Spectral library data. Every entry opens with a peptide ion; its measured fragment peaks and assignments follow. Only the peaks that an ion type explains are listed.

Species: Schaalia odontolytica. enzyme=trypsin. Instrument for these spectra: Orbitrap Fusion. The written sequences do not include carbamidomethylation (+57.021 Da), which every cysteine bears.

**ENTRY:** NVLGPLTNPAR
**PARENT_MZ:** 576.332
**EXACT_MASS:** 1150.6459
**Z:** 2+
m/z 825.46 I 100 (y(8))
m/z 938.54 I 84 (y(9))
m/z 768.44 I 60 (y(7))
m/z 186.12 I 29 (a(2))
m/z 214.12 I 20 (b(2))
m/z 558.30 I 12 (y(5))
m/z 327.20 I 5 (b(3))
m/z 671.38 I 4 (y(6))
m/z 175.12 I 3 (y(1))
m/z 457.25 I 3 (y(4))
m/z 325.20 I 3 (y(3)-H2O)
m/z 343.21 I 3 (y(3))
m/z 808.42 I 2 (y(8)-NH3)
m/z 268.17 I 2 (LGP internal)
Match confidence: 99%